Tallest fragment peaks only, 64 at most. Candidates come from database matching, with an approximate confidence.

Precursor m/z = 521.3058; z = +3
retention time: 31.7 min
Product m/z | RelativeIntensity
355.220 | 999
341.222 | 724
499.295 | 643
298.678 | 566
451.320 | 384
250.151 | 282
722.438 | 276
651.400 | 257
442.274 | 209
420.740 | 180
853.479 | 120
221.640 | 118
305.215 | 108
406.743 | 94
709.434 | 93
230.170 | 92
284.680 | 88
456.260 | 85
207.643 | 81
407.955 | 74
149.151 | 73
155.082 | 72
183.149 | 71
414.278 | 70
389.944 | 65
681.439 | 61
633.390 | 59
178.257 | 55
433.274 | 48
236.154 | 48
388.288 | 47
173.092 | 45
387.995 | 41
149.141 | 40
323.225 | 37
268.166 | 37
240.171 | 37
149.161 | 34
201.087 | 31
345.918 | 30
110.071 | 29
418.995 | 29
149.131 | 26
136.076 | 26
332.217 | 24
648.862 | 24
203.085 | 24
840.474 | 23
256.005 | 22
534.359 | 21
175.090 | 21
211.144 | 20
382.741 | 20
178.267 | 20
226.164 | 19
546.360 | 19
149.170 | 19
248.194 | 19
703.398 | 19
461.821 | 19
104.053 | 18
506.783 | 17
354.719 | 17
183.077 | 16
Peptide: [+304.2071]-HGPLMAEAK[+304.2071]
Confidence in the match: 99%
Not ruled out: none found
PTMs: a TMTpro tag on the N-terminus and a TMTpro tag on K9 | Precursor error: +0.8 ppm | Matched intensity: 71% | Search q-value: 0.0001 | Neutral mass: 1560.896 Da | Order not shown by the fragments: E7-A8
Explained peaks:
451.320  y1
226.164  y1(2+)
651.400  y3
722.438  y4
853.479  y5
442.274  b1
221.640  b1(2+)
499.295  b2
250.151  b2(2+)
298.678  b3(2+)
709.434  b4
355.220  b4(2+)
840.474  b5
420.740  b5(2+)
456.260  b6(2+)
633.390  y3-H2O
414.278  a1
681.439  a4
155.082  int GP
173.092  int AE-CO
175.090  int MA-CO
183.077  int AE-H2O
183.149  int PL-CO
201.087  int AE
203.085  int MA
211.144  int PL
268.166  int GPL
104.053  imm(M)
110.071  imm(H)
305.215  cleaved tag

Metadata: Sample from Mus musculus. Experimental condition: material: heart. The peptides result from digestion with trypsin. The measurements used Orbitrap Fusion Lumos as the mass spectrometer and HCD for fragmentation.